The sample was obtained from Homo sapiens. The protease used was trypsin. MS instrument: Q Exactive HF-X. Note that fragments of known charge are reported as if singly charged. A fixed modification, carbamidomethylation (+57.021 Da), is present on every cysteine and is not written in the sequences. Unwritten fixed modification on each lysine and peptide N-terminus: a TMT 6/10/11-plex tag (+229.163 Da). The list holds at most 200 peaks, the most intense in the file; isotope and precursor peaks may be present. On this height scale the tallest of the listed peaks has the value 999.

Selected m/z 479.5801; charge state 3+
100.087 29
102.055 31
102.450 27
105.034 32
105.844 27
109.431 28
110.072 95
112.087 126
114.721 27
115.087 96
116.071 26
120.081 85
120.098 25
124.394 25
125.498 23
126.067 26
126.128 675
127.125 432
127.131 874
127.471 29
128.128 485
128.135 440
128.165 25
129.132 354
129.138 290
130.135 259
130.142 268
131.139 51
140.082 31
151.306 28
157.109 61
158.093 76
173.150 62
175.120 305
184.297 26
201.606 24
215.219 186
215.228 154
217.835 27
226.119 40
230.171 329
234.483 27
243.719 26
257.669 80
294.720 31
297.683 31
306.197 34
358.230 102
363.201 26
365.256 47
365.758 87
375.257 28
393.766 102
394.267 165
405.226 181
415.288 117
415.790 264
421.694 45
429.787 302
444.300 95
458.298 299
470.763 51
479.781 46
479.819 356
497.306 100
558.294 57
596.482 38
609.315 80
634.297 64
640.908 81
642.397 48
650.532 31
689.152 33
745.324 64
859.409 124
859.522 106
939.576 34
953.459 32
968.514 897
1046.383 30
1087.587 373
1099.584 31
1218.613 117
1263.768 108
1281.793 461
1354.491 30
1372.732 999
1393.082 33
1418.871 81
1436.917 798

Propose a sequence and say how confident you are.
QRPQGGDFM(+15.99)R (prob. 98%)

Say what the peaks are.
112.087 [Imm-R-NH3] | 120.081 [Imm-F] | 126.128 [reporter] | 127.125 [reporter] | 127.131 [reporter] | 128.128 [reporter] | 128.135 [reporter] | 129.132 [reporter] | 129.138 [reporter] | 130.135 [reporter] | 130.142 [reporter] | 131.139 [reporter] | 157.109 [y1-H2O] | 158.093 [y1-NH3] | 175.120 [y1] | 230.171 [tag ion] | 257.669 [b2++] | 297.683 [b3-NH3++] | 306.197 [b3++] | 358.230 [b1] | 405.226 [y3-CH4SO] | 497.306 [b2-NH3] | 558.294 [b8++] | 634.297 [y6-CH4SO] | 859.409 [y8-CH4SO] | 968.514 [b7]